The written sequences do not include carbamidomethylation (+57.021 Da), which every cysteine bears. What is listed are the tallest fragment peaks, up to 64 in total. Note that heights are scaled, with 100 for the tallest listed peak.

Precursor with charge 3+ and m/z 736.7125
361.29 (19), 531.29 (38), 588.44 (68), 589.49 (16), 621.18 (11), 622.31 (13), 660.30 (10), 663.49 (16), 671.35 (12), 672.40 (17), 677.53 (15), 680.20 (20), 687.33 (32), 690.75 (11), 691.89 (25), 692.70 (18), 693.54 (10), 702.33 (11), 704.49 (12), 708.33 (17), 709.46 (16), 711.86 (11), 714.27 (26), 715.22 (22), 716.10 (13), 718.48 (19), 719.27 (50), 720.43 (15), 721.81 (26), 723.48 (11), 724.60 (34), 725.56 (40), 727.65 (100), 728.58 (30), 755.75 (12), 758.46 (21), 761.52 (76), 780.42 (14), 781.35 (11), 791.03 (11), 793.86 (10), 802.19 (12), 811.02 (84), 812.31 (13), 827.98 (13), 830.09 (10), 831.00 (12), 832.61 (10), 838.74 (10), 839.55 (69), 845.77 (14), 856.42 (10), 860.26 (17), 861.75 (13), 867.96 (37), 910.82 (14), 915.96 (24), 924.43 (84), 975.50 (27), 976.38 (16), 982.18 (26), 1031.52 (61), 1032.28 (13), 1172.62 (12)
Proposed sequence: none found
Precursor neutral mass: 2207.116 Da

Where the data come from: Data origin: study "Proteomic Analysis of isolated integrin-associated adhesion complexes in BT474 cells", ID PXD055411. This sample is of Homo sapiens origin. The sample: strain: BT474; material: isolated integrin-associated adhesion complexes. The instrument was LTQ FT. MS2 resolution: low (0.5 m/z tolerance).